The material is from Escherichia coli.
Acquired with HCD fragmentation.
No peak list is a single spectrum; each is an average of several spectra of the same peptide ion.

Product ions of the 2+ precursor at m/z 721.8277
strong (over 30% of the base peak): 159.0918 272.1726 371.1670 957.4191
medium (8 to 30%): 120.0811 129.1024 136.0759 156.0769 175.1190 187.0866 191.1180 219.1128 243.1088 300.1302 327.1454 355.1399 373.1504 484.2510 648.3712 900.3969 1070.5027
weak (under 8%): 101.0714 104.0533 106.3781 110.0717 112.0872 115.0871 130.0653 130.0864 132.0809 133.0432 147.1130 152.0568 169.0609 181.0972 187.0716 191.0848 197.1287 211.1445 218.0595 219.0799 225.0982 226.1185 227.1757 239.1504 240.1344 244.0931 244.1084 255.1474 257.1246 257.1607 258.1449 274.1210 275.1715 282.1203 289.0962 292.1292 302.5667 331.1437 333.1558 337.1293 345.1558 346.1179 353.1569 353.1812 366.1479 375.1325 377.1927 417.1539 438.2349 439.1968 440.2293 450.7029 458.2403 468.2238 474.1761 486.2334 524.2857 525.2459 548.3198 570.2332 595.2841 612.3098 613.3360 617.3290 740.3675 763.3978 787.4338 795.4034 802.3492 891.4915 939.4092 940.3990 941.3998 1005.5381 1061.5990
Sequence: EGWLGC[Carbamidomethyl]QQIAGSH, 99%
PTMs: carbamidomethylation on C6; Elemental formula: C61H91N19O20S; Monoisotopic mass: 1441.6408 Da; Share of listed intensity explained: 56%; Bonds covered: 11 of 12
Peak identities: 156.08: y1, 243.11: y2, 300.13: y3, 371.17: y4, 484.25: y5, 612.31: y6, 740.37: y7, 900.40: y8, 450.70: y8^2, 957.42: y9, 1070.50: y10, 187.07: b2, 373.15: b3, 486.23: b4, 225.10: y2-H2O, 282.12: y3-H2O, 353.16: y4-H2O, 595.28: y6-NH3, 939.41: y9-H2O, 940.40: y9-NH3, 169.06: b2-H2O, 355.14: b3-H2O, 468.22: b4-H2O, 525.25: b5-H2O, 941.40: b8-H2O, 345.16: a3, 458.24: a4, 218.06: internal GC[Carbamidomethyl], 244.11: internal GW, 257.12: internal QQ, 289.10: internal C[Carbamidomethyl]Q, 331.14: internal LGC[Carbamidomethyl], 346.12: internal GC[Carbamidomethyl]Q, 417.15: internal C[Carbamidomethyl]QQ, 474.18: internal GC[Carbamidomethyl]QQ, 101.07: Imm-Q, 110.07: Imm-H, 133.04: Imm-C(cam), 159.09: Imm-W